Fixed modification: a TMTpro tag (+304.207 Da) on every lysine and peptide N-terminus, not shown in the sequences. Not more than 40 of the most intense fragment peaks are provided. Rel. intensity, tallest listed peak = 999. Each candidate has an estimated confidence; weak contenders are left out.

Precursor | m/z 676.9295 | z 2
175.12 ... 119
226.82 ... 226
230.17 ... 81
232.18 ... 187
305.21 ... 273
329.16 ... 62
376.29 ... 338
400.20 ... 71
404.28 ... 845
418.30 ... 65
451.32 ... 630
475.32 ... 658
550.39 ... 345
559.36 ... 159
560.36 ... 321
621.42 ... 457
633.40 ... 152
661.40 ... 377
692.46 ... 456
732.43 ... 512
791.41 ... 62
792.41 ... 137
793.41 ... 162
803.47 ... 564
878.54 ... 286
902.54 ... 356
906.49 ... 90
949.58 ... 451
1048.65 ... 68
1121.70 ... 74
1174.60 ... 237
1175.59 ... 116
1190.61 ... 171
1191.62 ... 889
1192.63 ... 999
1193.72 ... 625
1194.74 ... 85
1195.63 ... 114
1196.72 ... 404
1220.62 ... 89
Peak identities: y1 at 451.32, y2 at 550.39, y3 at 621.42, y4 at 692.46, y5 at 878.54, y6 at 949.58, b1 at 404.28, b2 at 475.32, b3 at 661.40, b4 at 732.43, b5 at 803.47, b6 at 902.54, a1 at 376.29, a3 at 633.40, int. AWA at 329.16, int. AWAA at 400.20, tag ion at 305.21
Peptide: VAWAAVK
Confidence: very strong
Modified residues: only the fixed ones
Precursor error: -2.1 ppm
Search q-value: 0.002

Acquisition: The protease here was trypsin. Analysis was carried out on Orbitrap Fusion Lumos.